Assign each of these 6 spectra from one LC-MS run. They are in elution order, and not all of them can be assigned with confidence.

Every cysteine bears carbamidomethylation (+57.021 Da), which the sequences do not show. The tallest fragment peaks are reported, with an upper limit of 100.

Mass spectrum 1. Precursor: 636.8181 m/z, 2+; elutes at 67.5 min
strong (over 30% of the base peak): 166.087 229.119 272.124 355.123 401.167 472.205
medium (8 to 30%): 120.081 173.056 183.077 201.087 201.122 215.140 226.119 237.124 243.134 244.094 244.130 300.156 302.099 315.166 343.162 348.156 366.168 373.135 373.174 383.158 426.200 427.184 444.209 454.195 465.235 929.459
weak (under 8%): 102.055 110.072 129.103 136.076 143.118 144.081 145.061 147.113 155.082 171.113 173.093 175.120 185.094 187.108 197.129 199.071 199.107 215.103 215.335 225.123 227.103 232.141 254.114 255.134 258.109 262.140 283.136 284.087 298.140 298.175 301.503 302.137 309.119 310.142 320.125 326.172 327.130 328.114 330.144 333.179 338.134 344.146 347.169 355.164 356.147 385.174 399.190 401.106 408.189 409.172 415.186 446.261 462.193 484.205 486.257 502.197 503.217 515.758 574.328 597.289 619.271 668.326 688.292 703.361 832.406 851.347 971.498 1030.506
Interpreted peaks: {"y1 +K": 147.113, "y2 +D": 262.140, "y3 +A": 333.179, "y4 +L": 446.261, "y5 +Q": 574.328, "y6 +E": 703.361, "y7 +E": 832.406, "y8 +P": 929.459, "y8^2+": 465.235, "y9 +T": 1030.506, "y9^2+": 515.758, "b2 +EL": 243.134, "y1-18": 129.103, "y2-18": 244.130, "y3-18": 315.166, "y7-17^2+": 408.189, "b2-18": 225.123, "b3-18": 326.172, "a1": 102.055, "a2": 215.140}
Peptide call: ELTPEEQLADK (confident, 99%)
Formula: C54H89N13O22 | Precursor mass error: -2.2 ppm | Bonds covered: 9 of 10 | Source protein: Eukaryotic translation initiation factor 3 subunit J (EIF3J, Q5ZKA4) | Protein positions: 102-112

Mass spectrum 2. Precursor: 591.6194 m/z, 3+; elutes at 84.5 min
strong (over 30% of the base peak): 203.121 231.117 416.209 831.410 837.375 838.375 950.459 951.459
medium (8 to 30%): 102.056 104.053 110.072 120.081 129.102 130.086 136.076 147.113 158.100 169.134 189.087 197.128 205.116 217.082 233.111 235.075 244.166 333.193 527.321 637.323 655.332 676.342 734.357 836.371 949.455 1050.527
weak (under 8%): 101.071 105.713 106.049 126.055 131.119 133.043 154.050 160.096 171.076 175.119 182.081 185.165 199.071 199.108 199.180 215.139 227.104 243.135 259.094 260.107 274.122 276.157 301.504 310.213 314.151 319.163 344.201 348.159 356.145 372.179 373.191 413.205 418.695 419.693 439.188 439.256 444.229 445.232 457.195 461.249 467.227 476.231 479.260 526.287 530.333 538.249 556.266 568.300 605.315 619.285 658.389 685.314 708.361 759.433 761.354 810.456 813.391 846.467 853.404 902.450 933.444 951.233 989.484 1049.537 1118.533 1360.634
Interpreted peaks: {"y1 +K": 147.113, "y2 +E": 276.157, "y5 +ETV": 605.315, "y6 +E": 734.357, "y7 +P": 831.410, "y7^2+": 416.209, "y8 +A": 902.450, "y9 +S": 989.484, "y10 +E": 1118.533, "y12 +LE": 1360.634, "b2 +SE": 217.082, "b4 +PV": 413.205, "b5 +L": 526.287, "b6 +E": 655.332, "y1-18": 129.102, "y1-17": 130.086, "y7-18": 813.391, "b2-18": 199.071, "b6-18": 637.323, "b8-18": 853.404, "a2": 189.087, "int. PVL": 310.213, "int. PEE": 356.145, "int. LEE": 372.179, "int. EPVL": 439.256, "int. PEET": 457.195, "int. PEETV": 556.266, "int. PVLEE": 568.300, "immonium E": 102.056}
Peptide call: SEPVLEESAPEETVEK (confident, 99%)
Formula: C75H121N17O32 | Precursor mass error: +0.0 ppm | Bonds covered: 11 of 15

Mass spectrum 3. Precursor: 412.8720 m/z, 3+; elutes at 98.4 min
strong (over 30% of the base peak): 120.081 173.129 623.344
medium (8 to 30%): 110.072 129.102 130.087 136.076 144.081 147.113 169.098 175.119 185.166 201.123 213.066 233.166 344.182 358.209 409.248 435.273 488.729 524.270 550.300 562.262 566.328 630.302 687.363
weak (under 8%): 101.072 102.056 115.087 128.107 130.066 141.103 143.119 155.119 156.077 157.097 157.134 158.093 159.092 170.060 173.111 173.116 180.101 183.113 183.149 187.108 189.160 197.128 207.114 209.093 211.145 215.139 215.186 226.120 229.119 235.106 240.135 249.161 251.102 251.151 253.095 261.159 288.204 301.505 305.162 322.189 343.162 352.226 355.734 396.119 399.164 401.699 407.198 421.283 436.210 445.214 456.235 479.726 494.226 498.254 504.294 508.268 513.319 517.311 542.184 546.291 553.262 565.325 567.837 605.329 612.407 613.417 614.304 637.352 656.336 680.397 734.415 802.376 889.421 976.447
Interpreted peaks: {"y1 +R": 175.119, "y2 +F": 322.189, "y3 +I": 435.273, "y4 +D": 550.300, "y5 +H": 687.363, "y5^2+": 344.182, "y6 +D": 802.376, "y6^2+": 401.699, "y7 +S": 889.421, "y7^2+": 445.214, "y8 +S": 976.447, "y8^2+": 488.729, "y9^2+ +F": 562.262, "b2 +IF": 261.159, "y1-17": 158.093, "y2-17": 305.162, "y7-18^2+": 436.210, "y8-18^2+": 479.726, "y9-18^2+": 553.262, "a2": 233.166, "parent-17^3+": 407.198, "immonium H": 110.072, "immonium F": 120.081}
Peptide call: IFSSDHDIFR (confident, 99%)
Formula: C56H81N15O17 | Precursor mass error: +0.6 ppm | Bonds covered: 9 of 9

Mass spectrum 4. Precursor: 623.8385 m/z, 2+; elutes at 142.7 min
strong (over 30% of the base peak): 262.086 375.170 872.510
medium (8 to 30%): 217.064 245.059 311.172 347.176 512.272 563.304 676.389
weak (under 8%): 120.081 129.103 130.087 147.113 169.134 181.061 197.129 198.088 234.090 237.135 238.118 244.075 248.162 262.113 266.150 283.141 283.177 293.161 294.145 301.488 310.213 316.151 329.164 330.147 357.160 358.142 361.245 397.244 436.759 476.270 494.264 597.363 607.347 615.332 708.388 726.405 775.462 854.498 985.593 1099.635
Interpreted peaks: {"y1 +K": 147.113, "y2 +T": 248.162, "y3 +L": 361.245, "y4 +D": 476.270, "y5 +S": 563.304, "y6 +L": 676.389, "y7 +V": 775.462, "y8 +P": 872.510, "y8^2+": 436.759, "y9 +I": 985.593, "y10 +N": 1099.635, "b2 +M(+15.99)N": 262.086, "b3 +I": 375.170, "y1-18": 129.103, "y1-17": 130.087, "y8-18": 854.498, "b2-64": 198.088, "b2-18": 244.075, "b2-17": 245.059, "b3-64": 311.172, "b3-18": 357.160, "b3-17": 358.142, "a2": 234.090, "a3": 347.176, "parent-17^2+": 615.332, "int. PV-28": 169.134, "int. PV": 197.129, "int. IPV": 310.213, "int. LSD": 316.151, "int. PVLS": 397.244, "int. PVLSD": 512.272}
Peptide call: M(+15.99)NIPVLSDLTK (confident, 99%)
Formula: C54H95N13O18S | Precursor mass error: -1.1 ppm | Bonds covered: 10 of 10 | Source protein: Thioredoxin-dependent peroxide reductase, mitochondrial (PRDX3, A0A8V0XEE4) | Protein positions: 186-196

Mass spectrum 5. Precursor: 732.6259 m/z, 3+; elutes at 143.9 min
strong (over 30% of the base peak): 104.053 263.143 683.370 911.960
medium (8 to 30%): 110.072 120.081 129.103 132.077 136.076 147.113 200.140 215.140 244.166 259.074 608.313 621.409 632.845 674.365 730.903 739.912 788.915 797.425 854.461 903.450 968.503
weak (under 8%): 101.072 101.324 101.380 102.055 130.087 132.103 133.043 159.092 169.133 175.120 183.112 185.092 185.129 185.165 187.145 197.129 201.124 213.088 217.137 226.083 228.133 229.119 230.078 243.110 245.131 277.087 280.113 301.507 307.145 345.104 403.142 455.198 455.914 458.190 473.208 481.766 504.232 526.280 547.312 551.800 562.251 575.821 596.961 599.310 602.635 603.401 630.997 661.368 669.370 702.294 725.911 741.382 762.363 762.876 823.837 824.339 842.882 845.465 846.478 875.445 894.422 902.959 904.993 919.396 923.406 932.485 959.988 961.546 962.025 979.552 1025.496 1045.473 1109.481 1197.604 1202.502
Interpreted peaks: {"y1 +K": 147.113, "y4 +HM(+15.99)M": 562.251, "y6 +FD": 824.339, "y7 +V": 923.406, "y9 +GE": 1109.481, "y11^2+ +YM": 702.294, "y14^2+ +GGE": 823.837, "b2 +NQ": 243.110, "b3 +C": 403.142, "y1-18": 129.103, "y1-17": 130.087, "b2-17": 226.083, "immonium Q": 101.072, "immonium E": 102.055, "immonium M": 104.053, "immonium H": 110.072, "immonium F": 120.081, "immonium C(cam)": 133.043, "immonium Y": 136.076}
Peptide call: NQCFGGEYMGEVFDHM(+15.99)MK (possible, 55%) or NQCFGGEYMGEVFDHMM(+15.99)K (possible, 45%)

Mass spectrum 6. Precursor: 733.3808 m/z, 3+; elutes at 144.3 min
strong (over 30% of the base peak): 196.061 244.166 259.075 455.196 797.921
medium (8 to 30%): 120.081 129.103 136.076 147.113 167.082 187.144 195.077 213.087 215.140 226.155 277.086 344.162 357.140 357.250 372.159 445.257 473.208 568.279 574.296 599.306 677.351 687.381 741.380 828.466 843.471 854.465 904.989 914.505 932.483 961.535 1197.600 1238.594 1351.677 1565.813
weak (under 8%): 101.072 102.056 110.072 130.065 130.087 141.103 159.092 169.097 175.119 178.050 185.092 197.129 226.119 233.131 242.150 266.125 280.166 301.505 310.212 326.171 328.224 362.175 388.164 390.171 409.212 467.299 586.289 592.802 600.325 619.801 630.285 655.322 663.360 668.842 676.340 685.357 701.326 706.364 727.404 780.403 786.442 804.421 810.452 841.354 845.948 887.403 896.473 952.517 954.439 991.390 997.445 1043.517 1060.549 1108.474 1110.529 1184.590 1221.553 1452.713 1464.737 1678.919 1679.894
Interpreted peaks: {"y1 +K": 147.113, "y2 +P": 244.166, "y3 +I": 357.250, "y7": 804.421, "y9 +GA": 932.483, "y10 +Q": 1060.549, "y11 +H": 1197.600, "y11^2+": 599.306, "y13^2+ +GV": 677.351, "y14^2+ +Q": 741.380, "y15^2+ +L": 797.921, "y16^2+ +L": 854.465, "y17^2+ +T": 904.989, "y18^2+ +L": 961.535, "b2 +EM(+15.99)": 277.086, "b3 +L": 390.171, "y1-18": 129.103, "y1-17": 130.087, "y2-18": 226.155, "y10-17": 1043.517, "y13-17^2+": 668.842, "y14-17": 1464.737, "y16-17^2+": 845.948, "y17-17^2+": 896.473, "y18-18^2+": 952.517, "b2-64": 213.087, "b2-18": 259.075, "b3-64": 326.171, "b3-18": 372.159, "b4-18": 473.208, "b5-18": 586.289, "a1": 102.056, "a3": 362.175, "int. LT-28": 187.144, "int. LT-18": 197.129, "int. LT": 215.140, "int. LQ": 242.150, "int. HQ": 266.125, "int. LTL-18": 310.212, "int. LTL": 328.224, "immonium Q": 101.072, "immonium H": 110.072, "immonium F": 120.081}
Peptide call: EM(+15.99)LTLLQGVHQGAGFQDIPK (confident, 99%)
Formula: C97H156N26O30S | Precursor mass error: +0.2 ppm | Bonds covered: 13 of 19 | Source protein: Translin (TSN, A0A8V0ZEW0) | Protein positions: 37-56

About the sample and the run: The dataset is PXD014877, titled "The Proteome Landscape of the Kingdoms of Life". Recorded for this sample: organism: Gallus gallus; fraction: high-pH fraction 7. Digestion was done with trypsin. Data were collected with HCD fragmentation on Q Exactive.